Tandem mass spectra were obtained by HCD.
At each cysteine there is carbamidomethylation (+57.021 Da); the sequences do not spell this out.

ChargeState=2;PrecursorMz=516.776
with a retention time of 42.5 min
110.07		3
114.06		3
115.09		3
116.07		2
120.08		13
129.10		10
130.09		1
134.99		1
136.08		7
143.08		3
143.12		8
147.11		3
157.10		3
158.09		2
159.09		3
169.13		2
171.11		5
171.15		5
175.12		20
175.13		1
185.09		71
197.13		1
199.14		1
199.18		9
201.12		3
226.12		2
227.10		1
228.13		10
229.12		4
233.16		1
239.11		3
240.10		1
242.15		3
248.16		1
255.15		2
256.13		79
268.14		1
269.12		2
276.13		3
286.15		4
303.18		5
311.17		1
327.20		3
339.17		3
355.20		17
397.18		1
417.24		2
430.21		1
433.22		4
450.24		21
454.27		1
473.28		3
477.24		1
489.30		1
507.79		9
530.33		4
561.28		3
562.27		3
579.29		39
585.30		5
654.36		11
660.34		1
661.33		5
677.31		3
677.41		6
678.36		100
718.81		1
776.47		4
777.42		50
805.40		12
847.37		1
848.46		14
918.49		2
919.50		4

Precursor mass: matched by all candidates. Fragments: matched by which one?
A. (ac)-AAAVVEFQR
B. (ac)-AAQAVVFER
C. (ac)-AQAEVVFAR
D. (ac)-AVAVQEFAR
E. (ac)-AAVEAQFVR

Option A.

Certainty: confident, 99%
Assignments:
114.06 → b1
115.09 → AA-CO internal
120.08 → Imm-F
143.08 → AA internal
143.12 → AV-CO internal
157.10 → a2
158.09 → y1-NH3
171.11 → AV internal
171.15 → VV-CO internal
175.12 → y1
185.09 → b2
199.14 → VV internal
201.12 → VE-CO internal
228.13 → a3
229.12 → VE internal
242.15 → AAV internal
256.13 → b3
276.13 → FQ internal
286.15 → y2-NH3
303.18 → y2
327.20 → a4
355.20 → b4
433.22 → y3-NH3
450.24 → y3
454.27 → b5
561.28 → y4-H2O
562.27 → y4-NH3
579.29 → y4
660.34 → y5-H2O
661.33 → y5-NH3
678.36 → y5
777.42 → y6
848.46 → y7
919.50 → y8